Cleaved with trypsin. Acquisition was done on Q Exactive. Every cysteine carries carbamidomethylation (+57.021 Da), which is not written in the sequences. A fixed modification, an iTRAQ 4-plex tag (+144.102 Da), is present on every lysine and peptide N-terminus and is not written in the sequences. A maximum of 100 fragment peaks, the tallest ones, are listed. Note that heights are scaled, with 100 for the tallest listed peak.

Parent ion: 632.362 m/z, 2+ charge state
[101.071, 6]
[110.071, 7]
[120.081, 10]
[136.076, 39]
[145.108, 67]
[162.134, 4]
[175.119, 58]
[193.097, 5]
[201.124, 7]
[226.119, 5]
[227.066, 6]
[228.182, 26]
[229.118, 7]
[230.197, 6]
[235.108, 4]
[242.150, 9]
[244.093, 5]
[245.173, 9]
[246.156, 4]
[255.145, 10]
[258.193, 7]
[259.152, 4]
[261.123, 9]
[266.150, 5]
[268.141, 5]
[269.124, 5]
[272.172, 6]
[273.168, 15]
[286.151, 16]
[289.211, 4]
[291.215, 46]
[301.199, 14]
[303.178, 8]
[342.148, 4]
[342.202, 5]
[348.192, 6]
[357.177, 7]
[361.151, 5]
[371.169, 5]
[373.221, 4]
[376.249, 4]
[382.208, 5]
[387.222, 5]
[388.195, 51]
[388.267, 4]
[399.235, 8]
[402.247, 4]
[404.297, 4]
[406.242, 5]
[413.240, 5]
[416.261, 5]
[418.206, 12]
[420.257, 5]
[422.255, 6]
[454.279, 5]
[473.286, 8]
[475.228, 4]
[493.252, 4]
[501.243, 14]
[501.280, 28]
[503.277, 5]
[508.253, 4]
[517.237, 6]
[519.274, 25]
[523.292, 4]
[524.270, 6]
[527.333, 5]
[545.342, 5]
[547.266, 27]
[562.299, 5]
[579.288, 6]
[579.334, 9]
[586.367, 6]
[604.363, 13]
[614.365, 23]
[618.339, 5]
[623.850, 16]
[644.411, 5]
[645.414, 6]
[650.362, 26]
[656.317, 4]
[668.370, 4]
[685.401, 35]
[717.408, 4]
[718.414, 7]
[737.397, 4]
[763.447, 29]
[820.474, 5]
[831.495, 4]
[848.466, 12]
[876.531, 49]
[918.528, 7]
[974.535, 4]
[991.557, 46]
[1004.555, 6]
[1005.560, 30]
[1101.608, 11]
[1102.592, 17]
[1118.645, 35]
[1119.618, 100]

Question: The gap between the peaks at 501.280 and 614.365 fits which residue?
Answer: The separation is 113.085, consistent with leucine or isoleucine (L/I) at residue mass 113.084.

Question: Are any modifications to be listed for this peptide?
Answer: No, there is none to report.

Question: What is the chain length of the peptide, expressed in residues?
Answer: 9 amino acid residues.

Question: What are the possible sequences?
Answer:
- QDLLAYLQR [99%]

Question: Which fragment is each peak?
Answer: 101.071 immonium Q; 136.076 immonium Y; 145.108 whole tag; 175.119 y1; 245.173 a1; 273.168 b1; 286.151 y2-NH3; 303.178 y2; 342.202 int DLL; 348.192 int LAY; 371.169 b2-NH3; 388.195 b2; 399.235 y3-NH3; 413.240 int DLLA; 416.261 y3; 473.286 a3; 501.280 b3; 562.299 y4-NH3; 586.367 a4; 614.365 b4; 623.850 parent-NH3^2+; 650.362 y5; 668.370 b5-NH3; 685.401 b5; 763.447 y6; 820.474 a6; 848.466 b6; 876.531 y7; 974.535 y8-NH3; 991.557 y8

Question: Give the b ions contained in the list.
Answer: b1, b2, b3, b4, b5 and b6.

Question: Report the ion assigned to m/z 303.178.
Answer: The ion at m/z 303.178 is y2, corresponding to the last 2 residues (QR), charge 1+.

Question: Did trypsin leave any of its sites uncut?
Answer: None were missed.